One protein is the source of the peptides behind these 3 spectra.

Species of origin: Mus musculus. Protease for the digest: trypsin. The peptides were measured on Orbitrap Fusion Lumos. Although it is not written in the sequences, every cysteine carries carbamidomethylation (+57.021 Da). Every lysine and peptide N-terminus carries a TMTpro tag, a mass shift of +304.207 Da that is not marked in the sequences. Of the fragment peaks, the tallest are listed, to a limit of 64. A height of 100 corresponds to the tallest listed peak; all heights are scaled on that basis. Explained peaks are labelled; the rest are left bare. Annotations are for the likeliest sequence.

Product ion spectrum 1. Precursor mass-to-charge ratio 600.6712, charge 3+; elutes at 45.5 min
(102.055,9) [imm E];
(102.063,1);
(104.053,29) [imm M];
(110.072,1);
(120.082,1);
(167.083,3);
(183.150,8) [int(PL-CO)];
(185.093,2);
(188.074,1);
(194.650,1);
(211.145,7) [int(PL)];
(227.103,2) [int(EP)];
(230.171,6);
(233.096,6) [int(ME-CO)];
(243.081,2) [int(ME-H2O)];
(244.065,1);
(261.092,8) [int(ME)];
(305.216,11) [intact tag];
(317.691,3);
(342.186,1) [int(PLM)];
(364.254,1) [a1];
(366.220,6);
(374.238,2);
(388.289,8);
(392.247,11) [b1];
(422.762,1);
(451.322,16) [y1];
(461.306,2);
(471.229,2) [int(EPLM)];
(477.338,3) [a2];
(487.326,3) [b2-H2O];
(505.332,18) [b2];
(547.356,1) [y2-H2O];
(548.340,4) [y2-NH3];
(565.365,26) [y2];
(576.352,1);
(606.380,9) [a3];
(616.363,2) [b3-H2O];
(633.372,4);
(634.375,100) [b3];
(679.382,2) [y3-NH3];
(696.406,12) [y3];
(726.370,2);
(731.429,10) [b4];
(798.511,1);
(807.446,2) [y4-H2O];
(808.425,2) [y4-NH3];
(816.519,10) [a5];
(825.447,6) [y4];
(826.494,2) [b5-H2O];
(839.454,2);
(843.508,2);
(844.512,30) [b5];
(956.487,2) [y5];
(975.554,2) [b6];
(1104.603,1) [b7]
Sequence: SLEPLMEMNK
Match confidence: 99%

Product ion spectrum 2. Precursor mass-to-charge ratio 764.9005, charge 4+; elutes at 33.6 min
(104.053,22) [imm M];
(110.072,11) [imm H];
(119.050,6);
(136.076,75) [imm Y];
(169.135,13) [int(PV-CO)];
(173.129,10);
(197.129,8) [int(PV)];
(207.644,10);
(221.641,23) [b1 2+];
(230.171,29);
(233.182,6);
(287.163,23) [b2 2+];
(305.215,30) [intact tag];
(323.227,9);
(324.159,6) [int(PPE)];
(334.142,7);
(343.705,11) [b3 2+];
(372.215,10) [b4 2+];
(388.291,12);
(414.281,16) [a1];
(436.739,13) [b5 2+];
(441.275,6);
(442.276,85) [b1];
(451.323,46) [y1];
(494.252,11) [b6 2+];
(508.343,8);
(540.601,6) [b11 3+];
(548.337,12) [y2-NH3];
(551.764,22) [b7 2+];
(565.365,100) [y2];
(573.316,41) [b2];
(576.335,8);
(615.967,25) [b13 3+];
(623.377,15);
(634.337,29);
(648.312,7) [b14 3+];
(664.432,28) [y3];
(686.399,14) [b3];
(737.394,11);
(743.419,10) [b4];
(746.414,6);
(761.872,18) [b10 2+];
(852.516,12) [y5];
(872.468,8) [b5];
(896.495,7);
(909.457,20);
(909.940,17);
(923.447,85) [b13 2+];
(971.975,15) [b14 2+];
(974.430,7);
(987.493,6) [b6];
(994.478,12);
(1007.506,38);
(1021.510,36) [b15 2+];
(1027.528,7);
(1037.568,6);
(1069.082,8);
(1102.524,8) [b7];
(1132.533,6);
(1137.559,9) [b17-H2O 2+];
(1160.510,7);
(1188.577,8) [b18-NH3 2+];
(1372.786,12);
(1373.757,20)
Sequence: HMLGEDDYTRPPEPVYSTVNK
Match confidence: 99%

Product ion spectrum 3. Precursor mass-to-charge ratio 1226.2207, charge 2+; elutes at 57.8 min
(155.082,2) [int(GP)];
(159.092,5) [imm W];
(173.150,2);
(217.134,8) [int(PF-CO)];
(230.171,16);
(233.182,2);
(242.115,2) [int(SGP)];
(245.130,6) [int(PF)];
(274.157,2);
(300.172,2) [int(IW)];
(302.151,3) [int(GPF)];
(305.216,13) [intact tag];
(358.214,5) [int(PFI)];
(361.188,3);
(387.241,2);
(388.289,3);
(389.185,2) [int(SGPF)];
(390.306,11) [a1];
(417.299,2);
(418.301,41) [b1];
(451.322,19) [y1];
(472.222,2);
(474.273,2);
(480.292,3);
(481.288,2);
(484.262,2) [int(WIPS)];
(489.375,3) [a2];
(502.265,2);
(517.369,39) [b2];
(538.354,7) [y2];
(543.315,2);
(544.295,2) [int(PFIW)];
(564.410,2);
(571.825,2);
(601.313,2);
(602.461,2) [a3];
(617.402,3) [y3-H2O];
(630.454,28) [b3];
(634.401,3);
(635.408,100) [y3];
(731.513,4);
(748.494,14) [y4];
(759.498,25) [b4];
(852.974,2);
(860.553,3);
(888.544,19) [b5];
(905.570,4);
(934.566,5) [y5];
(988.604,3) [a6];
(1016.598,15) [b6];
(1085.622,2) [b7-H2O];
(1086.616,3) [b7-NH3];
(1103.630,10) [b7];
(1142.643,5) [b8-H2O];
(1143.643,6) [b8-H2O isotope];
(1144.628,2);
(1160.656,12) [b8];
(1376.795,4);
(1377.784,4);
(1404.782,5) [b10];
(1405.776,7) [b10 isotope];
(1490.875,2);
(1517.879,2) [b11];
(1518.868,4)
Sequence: LVIEEQSGPFIWIPSK
Match confidence: 99%

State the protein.
Disks large homolog 2 (Dlg2, Q91XM9).

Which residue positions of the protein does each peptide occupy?
HMLGEDDYTRPPEPVYSTVNK (333-353), SLEPLMEMNK (782-791), LVIEEQSGPFIWIPSK (834-849).

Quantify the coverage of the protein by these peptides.
Coverage by residue: 47 of 852 (6%).